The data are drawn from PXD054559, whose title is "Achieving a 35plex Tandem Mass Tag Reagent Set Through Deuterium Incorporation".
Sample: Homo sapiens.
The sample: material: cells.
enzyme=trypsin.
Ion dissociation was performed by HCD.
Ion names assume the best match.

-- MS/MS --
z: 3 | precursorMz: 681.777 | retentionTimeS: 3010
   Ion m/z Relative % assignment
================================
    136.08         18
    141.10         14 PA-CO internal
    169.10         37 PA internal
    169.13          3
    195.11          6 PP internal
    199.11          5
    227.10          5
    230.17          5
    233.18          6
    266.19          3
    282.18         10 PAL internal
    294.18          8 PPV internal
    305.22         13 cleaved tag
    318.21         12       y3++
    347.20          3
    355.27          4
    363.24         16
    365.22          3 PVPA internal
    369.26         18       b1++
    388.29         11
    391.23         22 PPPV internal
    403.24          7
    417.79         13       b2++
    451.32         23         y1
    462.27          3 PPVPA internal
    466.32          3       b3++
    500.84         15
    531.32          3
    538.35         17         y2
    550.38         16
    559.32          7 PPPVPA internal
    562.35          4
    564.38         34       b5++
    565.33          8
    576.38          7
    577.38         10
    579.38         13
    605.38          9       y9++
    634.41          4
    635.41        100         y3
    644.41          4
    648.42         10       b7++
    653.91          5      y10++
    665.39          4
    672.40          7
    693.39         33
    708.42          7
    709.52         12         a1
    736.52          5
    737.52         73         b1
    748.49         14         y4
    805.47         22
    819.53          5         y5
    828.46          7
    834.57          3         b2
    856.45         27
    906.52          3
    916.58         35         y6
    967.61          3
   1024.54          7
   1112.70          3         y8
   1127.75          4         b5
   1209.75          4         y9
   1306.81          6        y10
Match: [+304.2071]-K[+304.2071]PPPVPALPSK[+304.2071]
ID confidence: 99%
Runners-up: -
Elemental formula: C78[13C]21H166N16[15N]6O22 | Calculated monoisotopic mass: 2042.3074 Da | Explained intensity: 64% | Cleavages seen: 9 of 10 | From protein: E3 ubiquitin/ISG15 ligase TRIM25 (TRIM25, Q14258) | Position in protein: 392-402 | Neutral mass: 2042.309 Da